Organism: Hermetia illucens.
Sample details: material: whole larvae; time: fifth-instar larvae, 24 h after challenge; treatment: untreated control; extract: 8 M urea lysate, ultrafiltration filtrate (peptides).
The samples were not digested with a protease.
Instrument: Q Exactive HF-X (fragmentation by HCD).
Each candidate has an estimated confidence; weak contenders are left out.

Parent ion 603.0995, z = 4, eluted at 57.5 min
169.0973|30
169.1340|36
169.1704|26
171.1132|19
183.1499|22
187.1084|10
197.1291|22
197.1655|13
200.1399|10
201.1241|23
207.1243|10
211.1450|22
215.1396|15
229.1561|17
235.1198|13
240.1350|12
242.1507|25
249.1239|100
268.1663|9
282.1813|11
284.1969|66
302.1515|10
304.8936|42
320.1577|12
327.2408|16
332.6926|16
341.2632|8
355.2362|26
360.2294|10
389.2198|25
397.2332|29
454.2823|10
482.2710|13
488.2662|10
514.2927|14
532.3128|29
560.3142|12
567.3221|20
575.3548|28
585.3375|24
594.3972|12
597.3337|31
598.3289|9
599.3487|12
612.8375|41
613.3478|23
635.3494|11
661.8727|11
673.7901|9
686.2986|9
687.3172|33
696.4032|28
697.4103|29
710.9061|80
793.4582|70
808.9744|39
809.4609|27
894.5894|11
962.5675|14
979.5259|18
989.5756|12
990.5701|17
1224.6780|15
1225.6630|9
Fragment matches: 215.1396 = y2+ | 597.3337 = y5+ | 696.4032 = y6+ | 793.4582 = y7+ | 397.2332 = y7++ | 989.5756 = y9+ | 661.8727 = y12++ | 567.3221 = b5+ | 332.6926 = b6++ | 990.5701 = b9+ | 1224.6780 = b11+ | 612.8375 = b11++ | 710.9061 = b13++ | 808.9744 = b15++ | 197.1291 = y2-H2O+ | 962.5675 = y18-H2O++ | 187.1084 = a2+ | 482.2710 = internal PVER
Suggested sequence: VDRPVPVQVPHPVPVPVERPVP
Reliability: 90%
Formula: C112H181N31O28
Monoisotopic mass: 2408.3692 Da
Bonds covered: 10 of 21
Protein match: Uncharacterized protein (HERILL_LOCUS8684, A0A7R8URU7)
Species: Hermetia illucens
Measured neutral mass: 2408.369 Da